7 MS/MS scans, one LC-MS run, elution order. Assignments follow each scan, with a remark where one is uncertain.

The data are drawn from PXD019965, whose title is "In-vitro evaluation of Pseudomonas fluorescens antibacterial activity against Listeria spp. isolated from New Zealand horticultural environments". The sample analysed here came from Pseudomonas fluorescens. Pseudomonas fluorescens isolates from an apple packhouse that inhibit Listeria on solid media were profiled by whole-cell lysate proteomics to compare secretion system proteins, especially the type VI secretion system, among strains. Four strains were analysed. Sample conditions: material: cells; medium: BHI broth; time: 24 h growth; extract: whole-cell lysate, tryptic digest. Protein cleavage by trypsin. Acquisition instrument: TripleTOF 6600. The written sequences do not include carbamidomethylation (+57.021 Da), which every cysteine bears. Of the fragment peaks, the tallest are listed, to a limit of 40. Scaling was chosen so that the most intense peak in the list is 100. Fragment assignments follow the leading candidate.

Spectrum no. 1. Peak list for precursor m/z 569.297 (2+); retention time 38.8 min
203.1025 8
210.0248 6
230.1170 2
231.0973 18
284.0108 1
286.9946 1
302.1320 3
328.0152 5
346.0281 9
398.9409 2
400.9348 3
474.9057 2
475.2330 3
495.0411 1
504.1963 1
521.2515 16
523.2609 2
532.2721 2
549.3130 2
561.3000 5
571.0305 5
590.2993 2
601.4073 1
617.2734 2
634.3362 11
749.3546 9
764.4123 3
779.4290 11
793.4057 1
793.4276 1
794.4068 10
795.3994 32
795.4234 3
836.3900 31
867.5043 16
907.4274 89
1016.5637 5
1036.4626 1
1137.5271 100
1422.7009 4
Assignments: none
Shortlist: unidentified
Part of the spectrum fits: TEASDLGGTMR, 2+, precursor 569.26. Ions: b_2 231.0973, b_3 302.1320, b_5 504.1963, y_5 521.2515, b_6 617.2734, y_6 634.3362, y_8 836.3900, y_9 907.4274

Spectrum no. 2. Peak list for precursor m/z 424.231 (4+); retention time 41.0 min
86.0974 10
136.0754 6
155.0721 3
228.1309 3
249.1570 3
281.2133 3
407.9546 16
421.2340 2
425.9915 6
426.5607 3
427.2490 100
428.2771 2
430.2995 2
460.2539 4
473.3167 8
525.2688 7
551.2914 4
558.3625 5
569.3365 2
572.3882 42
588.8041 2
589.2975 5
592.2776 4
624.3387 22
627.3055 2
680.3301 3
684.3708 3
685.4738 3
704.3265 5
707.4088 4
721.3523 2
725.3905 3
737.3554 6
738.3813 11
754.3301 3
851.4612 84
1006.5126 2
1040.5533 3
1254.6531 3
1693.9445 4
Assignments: none
Shortlist: unknown

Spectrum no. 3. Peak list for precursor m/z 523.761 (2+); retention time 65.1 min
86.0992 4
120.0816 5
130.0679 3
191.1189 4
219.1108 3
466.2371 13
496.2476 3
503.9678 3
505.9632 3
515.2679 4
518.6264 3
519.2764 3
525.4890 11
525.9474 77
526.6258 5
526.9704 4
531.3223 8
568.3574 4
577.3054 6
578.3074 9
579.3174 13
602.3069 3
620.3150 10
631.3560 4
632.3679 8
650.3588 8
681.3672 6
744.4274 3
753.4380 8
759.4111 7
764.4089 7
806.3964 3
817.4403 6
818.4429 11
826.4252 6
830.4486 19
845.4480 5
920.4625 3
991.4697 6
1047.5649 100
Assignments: none
Shortlist: none found

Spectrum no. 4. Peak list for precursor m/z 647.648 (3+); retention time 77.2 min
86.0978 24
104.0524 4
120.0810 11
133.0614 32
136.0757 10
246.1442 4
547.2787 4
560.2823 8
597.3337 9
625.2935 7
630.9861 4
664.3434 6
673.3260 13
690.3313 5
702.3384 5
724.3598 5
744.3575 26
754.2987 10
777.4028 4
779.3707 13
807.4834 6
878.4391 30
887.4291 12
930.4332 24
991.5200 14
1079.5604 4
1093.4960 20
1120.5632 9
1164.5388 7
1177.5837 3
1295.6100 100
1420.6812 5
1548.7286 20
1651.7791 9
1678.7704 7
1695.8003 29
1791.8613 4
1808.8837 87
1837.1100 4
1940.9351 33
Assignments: none
Shortlist: no reliable match

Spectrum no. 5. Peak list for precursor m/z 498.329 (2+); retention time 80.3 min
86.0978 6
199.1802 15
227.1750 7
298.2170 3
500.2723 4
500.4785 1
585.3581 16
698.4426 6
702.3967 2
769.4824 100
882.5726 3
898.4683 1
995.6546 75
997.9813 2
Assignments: [(585.3581, "y_5"), (698.4426, "y_6"), (769.4824, "y_7"), (882.5726, "y_8"), (227.1750, "b_2"), (298.2170, "b_3"), (199.1802, "a_2"), (995.6546, "p"), (86.0978, "immonium L/I")]
Shortlist:
1. LIALPEVIK | 0.85
2. something else | 0.15

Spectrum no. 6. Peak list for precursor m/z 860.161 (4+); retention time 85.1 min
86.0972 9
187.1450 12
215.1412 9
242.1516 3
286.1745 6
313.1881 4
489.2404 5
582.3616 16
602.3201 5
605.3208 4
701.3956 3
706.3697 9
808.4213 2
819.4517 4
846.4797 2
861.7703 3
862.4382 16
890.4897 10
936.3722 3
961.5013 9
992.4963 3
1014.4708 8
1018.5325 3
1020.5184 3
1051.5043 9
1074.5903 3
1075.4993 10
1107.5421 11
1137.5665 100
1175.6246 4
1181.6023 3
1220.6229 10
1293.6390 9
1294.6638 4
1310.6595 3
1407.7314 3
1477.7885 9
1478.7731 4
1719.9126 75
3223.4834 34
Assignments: none
Shortlist: none found

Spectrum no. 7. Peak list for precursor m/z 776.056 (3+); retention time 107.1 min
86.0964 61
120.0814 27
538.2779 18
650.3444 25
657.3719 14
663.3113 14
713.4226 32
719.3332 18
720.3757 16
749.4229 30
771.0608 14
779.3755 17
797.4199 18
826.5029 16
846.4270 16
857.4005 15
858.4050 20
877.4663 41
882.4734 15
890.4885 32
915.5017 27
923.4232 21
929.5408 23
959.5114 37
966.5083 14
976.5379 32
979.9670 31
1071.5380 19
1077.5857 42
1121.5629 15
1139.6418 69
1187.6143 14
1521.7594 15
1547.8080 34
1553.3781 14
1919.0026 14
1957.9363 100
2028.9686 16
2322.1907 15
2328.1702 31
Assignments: [(650.3444, "y_5"), (749.4229, "y_6"), (877.4663, "y_7"), (976.5379, "y_8"), (719.3332, "b_6"), (923.4232, "b_8"), (959.5114, "y_8-NH3"), (966.5083, "y_17-NH3++"), (86.0964, "immonium L/I"), (120.0814, "immonium F")]
Shortlist:
1. TM(+15.99)ELVEGFEAQVVQVFENLK | 0.85
2. something else | 0.15